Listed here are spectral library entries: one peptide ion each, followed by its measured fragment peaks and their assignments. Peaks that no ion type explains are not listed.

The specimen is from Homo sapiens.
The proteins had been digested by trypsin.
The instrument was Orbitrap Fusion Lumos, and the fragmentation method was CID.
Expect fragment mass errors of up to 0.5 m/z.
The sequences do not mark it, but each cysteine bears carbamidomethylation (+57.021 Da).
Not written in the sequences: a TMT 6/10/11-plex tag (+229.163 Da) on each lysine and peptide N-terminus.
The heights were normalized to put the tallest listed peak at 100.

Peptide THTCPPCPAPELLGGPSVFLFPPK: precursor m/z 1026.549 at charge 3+
	mz: 376.2, abundance: 9, label: y1
	mz: 473.4, abundance: 5, label: y2
	mz: 570.3, abundance: 34, label: y3
	mz: 571.3, abundance: 10, label: y3 13C
	mz: 626.5, abundance: 3, label: b9^2+
	mz: 717.5, abundance: 16, label: y4
	mz: 718.5, abundance: 8, label: y4 13C
	mz: 729.3, abundance: 7, label: b4
	mz: 730.4, abundance: 4, label: b4 13C
	mz: 796.2, abundance: 11, label: b12^2+
	mz: 830.6, abundance: 5, label: y5
	mz: 831.6, abundance: 3, label: y5 13C
	mz: 852.7, abundance: 14, label: b13^2+
	mz: 909.9, abundance: 17, label: b15^2+
	mz: 977.6, abundance: 15, label: y6
	mz: 978.6, abundance: 10, label: y6 13C
	mz: 992.6, abundance: 5, label: b17-H2O^2+
	mz: 1001.7, abundance: 3, label: b17^2+
	mz: 1042.3, abundance: 12, label: b18-H2O^2+
	mz: 1083.5, abundance: 4, label: b7
	mz: 1125.0, abundance: 14, label: b19^2+
	mz: 1175.0, abundance: 3, label: y20^2+
	mz: 1181.0, abundance: 12, label: b20^2+
	mz: 1251.6, abundance: 7, label: b9
	mz: 1252.7, abundance: 7, label: b9 13C
	mz: 1255.3, abundance: 100, label: y21^2+
	mz: 1260.8, abundance: 4, label: y9
	mz: 1261.8, abundance: 3, label: y9 13C
	mz: 1317.8, abundance: 3, label: y10
	mz: 1318.7, abundance: 1, label: y10 13C
	mz: 1374.8, abundance: 5, label: y11
	mz: 1375.8, abundance: 5, label: y11 13C
	mz: 1590.8, abundance: 1, label: b12
	mz: 1591.7, abundance: 1, label: b12 13C
	mz: 1703.8, abundance: 3, label: b13
	mz: 1704.9, abundance: 2, label: b13 13C
Confidence: confident

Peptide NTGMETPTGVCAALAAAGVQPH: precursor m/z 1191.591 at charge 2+
	mz: 364.2, abundance: 11, label: y3-NH3
	mz: 502.2, abundance: 9, label: b3
	mz: 537.2, abundance: 19, label: y5
	mz: 538.3, abundance: 5, label: y5 13C
	mz: 608.3, abundance: 18, label: y6
	mz: 633.3, abundance: 18, label: b4
	mz: 634.3, abundance: 5, label: b4 13C
	mz: 679.4, abundance: 31, label: y7
	mz: 680.4, abundance: 13, label: y7 13C
	mz: 734.2, abundance: 6, label: a5
	mz: 750.3, abundance: 15, label: y8
	mz: 751.5, abundance: 25, label: y16-H2O^2+
	mz: 760.8, abundance: 53, label: y16^2+
	mz: 762.3, abundance: 55, label: b5
	mz: 763.4, abundance: 22, label: b5 13C
	mz: 835.4, abundance: 7, label: a6
	mz: 863.4, abundance: 100, label: y9 or b6
	mz: 934.6, abundance: 9, label: y10
	mz: 935.7, abundance: 6, label: y10 13C
	mz: 1005.5, abundance: 6, label: y11
	mz: 1061.5, abundance: 13, label: b8
	mz: 1062.4, abundance: 6, label: b8 13C
	mz: 1118.5, abundance: 8, label: b9
	mz: 1165.6, abundance: 17, label: y12
	mz: 1217.5, abundance: 38, label: b10
	mz: 1321.8, abundance: 9, label: y14
	mz: 1377.5, abundance: 10, label: b11
	mz: 1448.7, abundance: 15, label: b12
	mz: 1519.7, abundance: 61, label: y16
	mz: 1620.8, abundance: 16, label: y17
	mz: 1632.9, abundance: 32, label: b14
	mz: 1703.9, abundance: 25, label: b15
	mz: 1774.8, abundance: 23, label: b16
	mz: 1828.9, abundance: 6, label: b17-NH3
	mz: 1845.8, abundance: 24, label: b17
	mz: 1902.9, abundance: 5, label: b18
Confidence: confident